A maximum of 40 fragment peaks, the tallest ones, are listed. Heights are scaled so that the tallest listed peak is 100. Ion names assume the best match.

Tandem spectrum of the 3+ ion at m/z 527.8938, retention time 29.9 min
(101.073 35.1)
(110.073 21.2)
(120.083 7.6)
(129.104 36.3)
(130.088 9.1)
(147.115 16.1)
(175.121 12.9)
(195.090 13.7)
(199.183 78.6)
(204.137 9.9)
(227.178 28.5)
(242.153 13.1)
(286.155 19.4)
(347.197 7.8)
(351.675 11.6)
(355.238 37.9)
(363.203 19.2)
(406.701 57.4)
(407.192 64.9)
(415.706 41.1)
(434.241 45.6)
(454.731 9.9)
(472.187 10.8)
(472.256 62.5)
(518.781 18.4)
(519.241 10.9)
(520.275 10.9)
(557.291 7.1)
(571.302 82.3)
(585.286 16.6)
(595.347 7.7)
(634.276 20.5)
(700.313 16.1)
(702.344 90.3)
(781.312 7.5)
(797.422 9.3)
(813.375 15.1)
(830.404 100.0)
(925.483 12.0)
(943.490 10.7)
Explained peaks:
  110.073 imm H
  129.104 y1-H2O
  130.088 y1-NH3
  147.115 y1
  195.090 b2
  347.197 y3
  557.291 a6
  585.286 b6
  634.276 y6
  700.313 b7
  781.312 y7
Proposed sequence: HGGYGLDTM(+15.99)DGDAEK
Probability correct: 90%
Also possible: none
Elemental formula: C64H96N18O27S
Monoisotopic mass: 1580.6413 Da
Intensity explained: 16%
Bonds covered: 7 of 14
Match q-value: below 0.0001
Neutral mass: 1580.660 Da
Residues whose order the peaks leave open: H1-G2, G3-L6, D10-D12, A13-E14
Further peaks fit a co-eluting peptide: LLQMHATSR, charge 2, m/z 528.79; its peaks: y1 175.121, b2 227.178, b3 355.238, y3 363.203, y4 434.241, y5 571.302, y6 702.344, y7 830.404, y8 943.490

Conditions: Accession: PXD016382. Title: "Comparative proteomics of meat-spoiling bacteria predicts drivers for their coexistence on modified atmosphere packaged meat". The sample: material: bacterial cells; medium: meat simulation medium; time: exponential growth phase. Protease for the digest: trypsin. Acquisition: HCD on Q Exactive HF-X.